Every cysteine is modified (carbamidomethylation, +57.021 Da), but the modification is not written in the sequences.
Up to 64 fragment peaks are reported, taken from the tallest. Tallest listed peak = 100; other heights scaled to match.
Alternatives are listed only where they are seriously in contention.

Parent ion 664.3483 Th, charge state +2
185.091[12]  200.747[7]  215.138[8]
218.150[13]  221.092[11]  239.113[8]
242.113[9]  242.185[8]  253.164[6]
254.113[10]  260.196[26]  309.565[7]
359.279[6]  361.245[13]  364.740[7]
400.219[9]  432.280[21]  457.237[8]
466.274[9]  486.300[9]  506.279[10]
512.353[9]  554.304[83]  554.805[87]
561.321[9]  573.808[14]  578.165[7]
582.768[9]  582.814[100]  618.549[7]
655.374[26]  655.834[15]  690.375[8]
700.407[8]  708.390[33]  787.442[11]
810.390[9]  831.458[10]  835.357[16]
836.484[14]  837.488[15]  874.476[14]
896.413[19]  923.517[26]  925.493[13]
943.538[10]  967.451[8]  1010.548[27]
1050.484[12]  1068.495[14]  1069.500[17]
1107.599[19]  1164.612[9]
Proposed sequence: YGPSSKFEATIK (high, 99%)
Mods: none; Elemental formula: C61H94N14O19; Calculated mass: 1326.6820 Da; Precursor error: +0.1 ppm; Matched intensity: 72%; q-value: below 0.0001; Source protein: alpha-glucosidase (CTHT_0064960, G0SG42); Residues: 167-178; Neutral mass: 1326.682 Da; Residues the ladder does not order: I11-K12
Fragment annotation:
  185.09 int PS
  215.14 int TI
  221.09 b2
  242.11 int GPS
  242.19 y2-H2O
  260.20 y2
  361.25 y3
  400.22 int PSSK
  432.28 y4
  554.30 y10++
  554.81 y10++ M+1
  561.32 y5
  573.81 y11-H2O++
  582.81 y11++
  655.83 prec-NH3++
  690.38 y6-H2O
  708.39 y6
  836.48 y7
  837.49 y7 M+1
  896.41 b8
  923.52 y8
  967.45 b9
  1010.55 y9
  1050.48 b10-H2O
  1068.50 b10
  1069.50 b10 M+1
  1107.60 y10
  1164.61 y11

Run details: organism=Thermochaetoides thermophila. Sample conditions: material: purified mitochondrial complex I. Digest: trypsin. Spectra from Orbitrap Fusion Lumos, fragmentation method HCD.